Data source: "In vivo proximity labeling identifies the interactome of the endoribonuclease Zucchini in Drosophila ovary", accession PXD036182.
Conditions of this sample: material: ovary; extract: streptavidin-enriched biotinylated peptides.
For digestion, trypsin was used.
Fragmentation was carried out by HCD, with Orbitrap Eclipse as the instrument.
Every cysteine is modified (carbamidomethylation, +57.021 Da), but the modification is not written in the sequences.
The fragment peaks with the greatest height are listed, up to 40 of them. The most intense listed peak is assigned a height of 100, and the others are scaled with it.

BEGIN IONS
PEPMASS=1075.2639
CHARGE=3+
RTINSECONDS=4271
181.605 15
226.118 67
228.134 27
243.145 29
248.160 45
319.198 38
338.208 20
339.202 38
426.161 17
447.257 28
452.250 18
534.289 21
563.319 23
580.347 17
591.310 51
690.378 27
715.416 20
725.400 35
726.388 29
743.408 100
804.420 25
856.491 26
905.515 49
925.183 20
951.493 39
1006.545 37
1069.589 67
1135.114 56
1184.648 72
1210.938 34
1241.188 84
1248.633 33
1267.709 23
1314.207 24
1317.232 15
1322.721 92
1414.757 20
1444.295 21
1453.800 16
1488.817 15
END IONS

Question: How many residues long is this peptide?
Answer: Peptide length = 29 residues.

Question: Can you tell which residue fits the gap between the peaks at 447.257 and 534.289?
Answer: The observed gap, 87.032, agrees with the residue mass of serine (S), 87.032.

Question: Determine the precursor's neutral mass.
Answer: 3222.770 Da = 3 × (m/z − 1.00728).

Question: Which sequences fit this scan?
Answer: [Gln->pyro-Glu]-QILNKYLVEKSDLLVRYTIFNVGSGAATK, high

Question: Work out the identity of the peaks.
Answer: 248.160 y2 +TK, 319.198 y3 +A, 447.257 y5 +GA, 534.289 y6 +S, 591.310 y7 +G, 690.378 y8 +V, 804.420 y9 +N, 951.493 y10 +F, 905.515 y17^2, 1006.545 y19^2 +SD, 1135.114 y21^2 +EK, 1184.648 y22^2 +V, 1241.188 y23^2 +L, 1322.721 y24^2 +Y, 338.208 b3 +[Gln->pyro-Glu]-QIL, 452.250 b4 +N, 580.347 b5 +K, 743.408 b6 +Y, 856.491 b7 +L, 1414.757 b12, 1267.709 b21^2, 1317.232 b22^2 +V, 1488.817 b27^2, 1314.207 y24-NH3^2, 563.319 b5-NH3, 725.400 b6-H2O, 726.388 b6-NH3, 1444.295 b26-H2O^2, 715.416 a6, 1069.589 precursor-NH3^3, 228.134 int(LN), 243.145 int(NK)

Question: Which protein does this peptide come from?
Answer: Translocon-associated protein subunit beta (SsRbeta, Q9VUZ0), residues 33 to 61.

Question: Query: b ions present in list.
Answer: b3, b4, b5, b6, b7, b12, b21, b22 and b27.

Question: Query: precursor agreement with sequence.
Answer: The calculated m/z comes out at 1075.2624, for an error of +1.4 ppm.

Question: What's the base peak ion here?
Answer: The peak at m/z 743.408 comes from b6, that is, the first 6 residues (QILNKY), charge 1+.